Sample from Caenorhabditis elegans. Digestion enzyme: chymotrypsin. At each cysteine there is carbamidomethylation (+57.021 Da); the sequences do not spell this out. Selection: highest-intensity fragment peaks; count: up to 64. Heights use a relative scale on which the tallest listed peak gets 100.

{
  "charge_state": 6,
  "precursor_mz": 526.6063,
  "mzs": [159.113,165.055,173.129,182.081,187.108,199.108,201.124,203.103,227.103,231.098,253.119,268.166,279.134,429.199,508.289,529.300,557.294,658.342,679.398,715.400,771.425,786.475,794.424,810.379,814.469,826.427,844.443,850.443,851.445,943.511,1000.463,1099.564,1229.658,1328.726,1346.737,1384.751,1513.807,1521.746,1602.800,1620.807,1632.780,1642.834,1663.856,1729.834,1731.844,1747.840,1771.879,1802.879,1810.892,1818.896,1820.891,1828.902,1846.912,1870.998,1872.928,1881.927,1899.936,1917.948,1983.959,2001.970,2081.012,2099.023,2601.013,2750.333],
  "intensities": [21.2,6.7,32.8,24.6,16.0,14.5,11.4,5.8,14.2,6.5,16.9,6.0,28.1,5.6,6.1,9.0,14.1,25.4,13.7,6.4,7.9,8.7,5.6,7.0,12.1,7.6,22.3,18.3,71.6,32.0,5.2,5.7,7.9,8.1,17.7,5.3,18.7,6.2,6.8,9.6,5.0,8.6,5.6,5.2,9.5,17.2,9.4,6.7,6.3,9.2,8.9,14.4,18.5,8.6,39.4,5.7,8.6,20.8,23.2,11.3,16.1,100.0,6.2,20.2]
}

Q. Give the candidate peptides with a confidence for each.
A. VSVTKEGLELPETEEEKKKFEEDKVAY
Confidence: 99%

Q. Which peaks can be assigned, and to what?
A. 182.081 y1, 253.119 y2, 1000.463 y8, 1384.751 y11, 1642.834 y13, 1771.879 y14, 1872.928 y15, 2001.970 y16, 2099.023 y17, 187.108 b2, 814.469 b8, 943.511 b9, 1983.959 y16-18, 2081.012 y17-18, 268.166 b3-18, 1881.927 b17-17, 159.113 a2, 786.475 a8, 173.129 int(VT-28), 199.108 int(PE-28), 201.124 int(VT), 203.103 int(ET-28), 227.103 int(PE), 231.098 int(ET), 429.199 int(EGLE)

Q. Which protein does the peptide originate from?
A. Heat shock protein 90 (hsp-90, Q18688), residues 512 to 538.